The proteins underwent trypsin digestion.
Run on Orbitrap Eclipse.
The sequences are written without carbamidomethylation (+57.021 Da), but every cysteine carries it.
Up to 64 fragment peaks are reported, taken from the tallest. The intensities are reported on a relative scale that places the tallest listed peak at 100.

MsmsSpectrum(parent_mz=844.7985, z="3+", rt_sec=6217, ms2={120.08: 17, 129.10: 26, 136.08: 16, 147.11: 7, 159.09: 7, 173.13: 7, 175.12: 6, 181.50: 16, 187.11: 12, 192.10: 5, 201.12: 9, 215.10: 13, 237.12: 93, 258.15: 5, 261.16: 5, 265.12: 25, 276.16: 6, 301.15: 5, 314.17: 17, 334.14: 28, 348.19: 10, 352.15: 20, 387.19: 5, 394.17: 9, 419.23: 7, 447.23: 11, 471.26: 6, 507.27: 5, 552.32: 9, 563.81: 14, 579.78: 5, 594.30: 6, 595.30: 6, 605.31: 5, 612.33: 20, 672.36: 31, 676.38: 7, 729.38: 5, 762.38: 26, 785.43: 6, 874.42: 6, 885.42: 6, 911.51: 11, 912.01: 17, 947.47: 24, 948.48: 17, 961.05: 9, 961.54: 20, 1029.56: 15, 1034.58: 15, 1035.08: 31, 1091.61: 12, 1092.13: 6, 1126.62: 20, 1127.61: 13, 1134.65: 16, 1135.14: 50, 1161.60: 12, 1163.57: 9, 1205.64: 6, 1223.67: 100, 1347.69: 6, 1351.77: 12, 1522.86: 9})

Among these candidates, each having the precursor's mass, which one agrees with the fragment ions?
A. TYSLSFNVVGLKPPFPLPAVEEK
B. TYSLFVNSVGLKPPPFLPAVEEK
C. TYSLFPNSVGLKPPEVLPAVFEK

The answer is B, TYSLFVNSVGLKPPPFLPAVEEK. Matches among the b and y ions: 15 for A, 17 for B and 7 for C.

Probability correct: 99%
Peak assignments: 120.08 is immonium F; 129.10 is y1-H2O; 136.08 is immonium Y; 147.11 is y1; 173.13 is int. SL-CO; 187.11 is int. SV; 201.12 is int. SL; 237.12 is a2; 258.15 is y2-H2O; 261.16 is int. LF; 265.12 is b2; 276.16 is y2; 301.15 is int. VNS; 334.14 is b3-H2O; 348.19 is int. SLF; 352.15 is b3; 387.19 is y3-H2O; 447.23 is b4-H2O; 552.32 is int. PPPFL; 563.81 is y10++; 594.30 is b5-H2O; 612.33 is y11++; 672.36 is y6; 676.38 is y12++; 785.43 is y7; 911.51 is y17++; 912.01 is y17++ 13C; 961.05 is y18++; 1029.56 is y9; 1034.58 is y19++; 1035.08 is y19++ 13C; 1126.62 is y10; 1134.65 is y21++; 1205.64 is y11-H2O; 1223.67 is y11; 1351.77 is y12